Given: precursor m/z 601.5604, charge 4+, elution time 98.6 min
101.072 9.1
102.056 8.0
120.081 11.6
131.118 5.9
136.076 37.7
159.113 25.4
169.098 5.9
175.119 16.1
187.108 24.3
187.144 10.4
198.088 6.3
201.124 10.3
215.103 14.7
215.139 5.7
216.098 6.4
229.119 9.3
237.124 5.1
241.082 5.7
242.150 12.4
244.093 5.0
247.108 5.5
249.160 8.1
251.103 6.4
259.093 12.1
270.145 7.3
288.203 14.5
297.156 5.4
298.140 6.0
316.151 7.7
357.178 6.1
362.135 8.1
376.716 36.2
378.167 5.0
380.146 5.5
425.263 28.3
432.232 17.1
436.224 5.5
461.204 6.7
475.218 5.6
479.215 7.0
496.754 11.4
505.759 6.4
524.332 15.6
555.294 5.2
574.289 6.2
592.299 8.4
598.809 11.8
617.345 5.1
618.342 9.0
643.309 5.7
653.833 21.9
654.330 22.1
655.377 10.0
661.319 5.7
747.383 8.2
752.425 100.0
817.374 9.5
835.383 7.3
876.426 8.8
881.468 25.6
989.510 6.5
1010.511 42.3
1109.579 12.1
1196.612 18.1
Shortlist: {"VDYTLSSSLLQSVEEPMVHLR": "high"}
PTMs: none
Error: -1.1 ppm
Explained intensity: 80%
Bond coverage: 14 of 20
From protein: COMM domain-containing protein 4 (COMMD4, Q9H0A8)
Taxon: Homo sapiens
Stretches of unproven order: V1-D2, S6-Q11
Matched peaks: 175.119 is y1 | 288.203 is y2 | 425.263 is y3 | 524.332 is y4 | 655.377 is y5 | 752.425 is y6 | 376.716 is y6++ | 881.468 is y7 | 1010.511 is y8 | 505.759 is y8++ | 1109.579 is y9 | 555.294 is y9++ | 1196.612 is y10 | 598.809 is y10++ | 215.103 is b2 | 378.167 is b3 | 479.215 is b4 | 592.299 is b5 | 432.232 is y7-H2O++ | 496.754 is y8-H2O++ | 653.833 is y11-H2O++ | 654.330 is y11-NH3++ | 461.204 is b4-H2O | 574.289 is b5-H2O | 661.319 is b6-H2O | 835.383 is b8-H2O | 187.108 is a2 | 187.144 is internal TL-CO | 198.088 is internal QS-H2O | 201.124 is internal LS | 215.139 is internal TL | 216.098 is internal QS | 229.119 is internal VE | 241.082 is internal EE-H2O | 242.150 is internal LQ | 259.093 is internal EE | 298.140 is internal SVE-H2O | 316.151 is internal SVE | 362.135 is internal DYT-H2O | 380.146 is internal DYT | 101.072 is immonium Q | 102.056 is immonium E | 136.076 is immonium Y

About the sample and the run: The sample under study is from Homo sapiens. Sample details: material: bladder tissue; method: LC-MS/MS, Q Exactive HF. Peptides were produced with trypsin as the protease. Fragmentation was carried out by HCD.